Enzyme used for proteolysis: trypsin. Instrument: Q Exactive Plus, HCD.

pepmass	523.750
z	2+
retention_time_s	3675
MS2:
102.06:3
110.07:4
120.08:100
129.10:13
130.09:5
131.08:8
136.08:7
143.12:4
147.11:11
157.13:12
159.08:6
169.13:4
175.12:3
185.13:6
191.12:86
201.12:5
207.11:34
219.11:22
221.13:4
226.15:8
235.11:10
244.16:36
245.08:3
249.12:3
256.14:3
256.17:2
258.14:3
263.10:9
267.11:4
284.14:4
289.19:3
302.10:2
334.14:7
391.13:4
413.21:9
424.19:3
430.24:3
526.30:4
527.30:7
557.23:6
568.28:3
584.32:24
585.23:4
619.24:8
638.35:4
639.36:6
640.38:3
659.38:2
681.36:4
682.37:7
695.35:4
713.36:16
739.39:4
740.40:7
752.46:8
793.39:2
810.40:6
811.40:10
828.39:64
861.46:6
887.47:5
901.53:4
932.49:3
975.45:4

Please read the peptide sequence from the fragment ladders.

Charge 2+ and m/z 523.750 put the neutral mass of the precursor at 1045.485 Da.

The y series goes from the C-terminus, and its starting value is water plus a proton (19.018):
y1 147.11: +128.09 = K
y2 244.16: +97.05 = P
y3 430.24: +186.08 = W
y4 527.30: +97.06 = P
y5 584.32: +57.02 = G
y6 713.36: +129.04 = E
y7 828.39: +115.03 = D
y8 975.45: +147.06 = F
Delta mass, final y ion to intact peptide (MH+): 71.04 = A

b ladder (N-terminus first), start = proton (1.007):
b2 219.11: +218.10 = a gap, perhaps A + F
b3 334.14: +115.03 = D

Peptide match AFDEGPWPK; calc. mass 1045.487 Da.

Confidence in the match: 99%
Fragment annotation: 120.08 [immonium F]; 191.12 [a2]; 828.39 [y7]; 244.16 [y2]; 584.32 [y5]; 219.11 [b2]; 713.36 [y6]; 129.10 [y1-H2O]; 147.11 [y1]; 235.11 [internal FD-CO]; 413.21 [y3-NH3]; 263.10 [internal FD]; 226.15 [y2-H2O]; 527.30 [y4]; 334.14 [b3]; 130.09 [y1-NH3]; 975.45 [y8]; 695.35 [y6-H2O]; 284.14 [internal PW]; 245.08 [internal DE]; 102.06 [immonium E]; 256.14 [internal PW-CO]; 430.24 [y3]; 302.10 [internal DEG]